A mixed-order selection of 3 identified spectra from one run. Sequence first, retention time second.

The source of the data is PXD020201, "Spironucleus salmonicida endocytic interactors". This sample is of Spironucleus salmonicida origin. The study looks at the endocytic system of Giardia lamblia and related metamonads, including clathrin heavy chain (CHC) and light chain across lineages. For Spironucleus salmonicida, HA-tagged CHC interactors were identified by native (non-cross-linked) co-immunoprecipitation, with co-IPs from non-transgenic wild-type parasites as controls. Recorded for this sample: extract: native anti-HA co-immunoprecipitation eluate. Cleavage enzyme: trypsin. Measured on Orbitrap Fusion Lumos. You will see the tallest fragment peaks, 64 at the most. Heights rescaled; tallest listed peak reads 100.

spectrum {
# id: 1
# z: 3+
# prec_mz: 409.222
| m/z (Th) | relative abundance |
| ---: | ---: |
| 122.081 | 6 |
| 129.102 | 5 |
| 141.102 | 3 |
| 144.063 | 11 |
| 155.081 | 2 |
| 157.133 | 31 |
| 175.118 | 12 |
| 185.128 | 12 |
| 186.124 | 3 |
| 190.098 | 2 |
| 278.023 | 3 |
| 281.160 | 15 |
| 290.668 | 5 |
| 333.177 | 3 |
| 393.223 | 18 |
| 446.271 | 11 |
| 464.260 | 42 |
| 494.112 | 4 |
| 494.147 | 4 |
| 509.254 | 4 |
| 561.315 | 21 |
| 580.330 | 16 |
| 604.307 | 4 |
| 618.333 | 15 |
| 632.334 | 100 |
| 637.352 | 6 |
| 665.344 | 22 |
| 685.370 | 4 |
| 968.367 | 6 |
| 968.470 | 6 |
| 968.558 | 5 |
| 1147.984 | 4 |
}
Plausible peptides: {"AHRGSVGPAAFR": 0.99}
Peak annotations: y1 (175.118) | y3 (393.223) | y4 (464.260) | y5 (561.315) | y5(2+) (281.160) | y6 (618.333) | b5 (509.254) | b7 (665.344) | b7(2+) (333.177) | a7 (637.352)
RT: 17.7 min

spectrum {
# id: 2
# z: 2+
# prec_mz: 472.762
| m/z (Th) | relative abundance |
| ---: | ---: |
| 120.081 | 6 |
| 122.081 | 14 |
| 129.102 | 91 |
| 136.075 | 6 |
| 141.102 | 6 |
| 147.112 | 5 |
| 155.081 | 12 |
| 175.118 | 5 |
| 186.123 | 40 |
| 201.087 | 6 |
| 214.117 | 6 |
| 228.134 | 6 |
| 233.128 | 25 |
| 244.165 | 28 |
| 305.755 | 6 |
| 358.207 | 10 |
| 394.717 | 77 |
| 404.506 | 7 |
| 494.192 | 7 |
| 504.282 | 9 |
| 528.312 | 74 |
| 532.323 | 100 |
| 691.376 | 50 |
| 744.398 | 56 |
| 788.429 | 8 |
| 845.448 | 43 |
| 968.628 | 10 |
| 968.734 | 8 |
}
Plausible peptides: {"VGPYGLNPK": 0.99}
Peak annotations: y1 (147.112) | y2 (244.165) | y3 (358.207) | y5 (528.312) | y6 (691.376) | y7 (788.429) | y7(2+) (394.717) | y8 (845.448) | a2 (129.102) | internal-GP (155.081) | internal-LN (228.134) | immonium Y (136.075)
RT: 20.4 min

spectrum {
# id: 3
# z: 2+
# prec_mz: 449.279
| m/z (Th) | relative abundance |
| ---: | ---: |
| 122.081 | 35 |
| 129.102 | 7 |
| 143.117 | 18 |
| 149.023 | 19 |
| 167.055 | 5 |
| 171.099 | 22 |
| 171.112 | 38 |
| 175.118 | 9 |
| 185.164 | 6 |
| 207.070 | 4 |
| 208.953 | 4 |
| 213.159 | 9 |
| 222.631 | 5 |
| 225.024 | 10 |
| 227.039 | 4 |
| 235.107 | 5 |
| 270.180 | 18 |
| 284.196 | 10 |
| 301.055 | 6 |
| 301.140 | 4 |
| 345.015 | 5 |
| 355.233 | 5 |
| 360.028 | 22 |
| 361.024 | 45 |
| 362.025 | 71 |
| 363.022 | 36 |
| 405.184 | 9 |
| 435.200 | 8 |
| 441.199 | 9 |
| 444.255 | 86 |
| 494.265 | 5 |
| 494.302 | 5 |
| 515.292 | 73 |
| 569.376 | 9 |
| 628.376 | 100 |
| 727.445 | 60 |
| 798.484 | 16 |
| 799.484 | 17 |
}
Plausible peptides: {"VAVLAPATR": 0.99}
Peak annotations: y1 (175.118) | y4 (444.255) | y4(2+) (222.631) | y5 (515.292) | y6 (628.376) | y7 (727.445) | y8 (798.484) | b2 (171.112) | b3 (270.180) | a2 (143.117) | internal-VL-28 (185.164) | internal-VL (213.159) | internal-AVL (284.196) | internal-AVLA (355.233)
RT: 20.3 min